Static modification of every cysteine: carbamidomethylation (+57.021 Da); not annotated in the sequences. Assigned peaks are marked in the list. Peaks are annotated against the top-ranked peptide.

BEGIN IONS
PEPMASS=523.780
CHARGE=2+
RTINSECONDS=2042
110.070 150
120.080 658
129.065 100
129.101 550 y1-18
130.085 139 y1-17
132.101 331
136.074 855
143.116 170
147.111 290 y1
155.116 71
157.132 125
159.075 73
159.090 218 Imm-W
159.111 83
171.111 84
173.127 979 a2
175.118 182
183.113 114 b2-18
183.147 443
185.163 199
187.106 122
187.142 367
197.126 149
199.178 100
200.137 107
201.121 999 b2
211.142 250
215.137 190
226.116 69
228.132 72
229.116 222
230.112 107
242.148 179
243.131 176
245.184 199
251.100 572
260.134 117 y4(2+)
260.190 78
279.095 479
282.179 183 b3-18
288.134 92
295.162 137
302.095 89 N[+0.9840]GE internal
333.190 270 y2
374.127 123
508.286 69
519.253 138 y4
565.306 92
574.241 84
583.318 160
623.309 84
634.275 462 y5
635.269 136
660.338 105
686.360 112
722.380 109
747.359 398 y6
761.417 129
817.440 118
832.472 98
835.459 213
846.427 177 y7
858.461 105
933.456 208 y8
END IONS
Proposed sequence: LSVLN[+0.9840]GEWK (prob. 0.99)
Modified residues: deamidation on N5 | Monoisotopic mass: 1045.5444 Da | Matched intensity: 37% | Bond coverage: 7 of 8 | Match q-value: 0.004 | Residues the ladder does not order: G6-E7

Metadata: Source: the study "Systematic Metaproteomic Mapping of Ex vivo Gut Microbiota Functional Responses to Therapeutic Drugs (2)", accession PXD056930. The sample: organism: human gut metagenome; material: feces (ex vivo cultured gut microbiota). Digestion enzyme: trypsin. These are HCD spectra acquired on Orbitrap Exploris 480.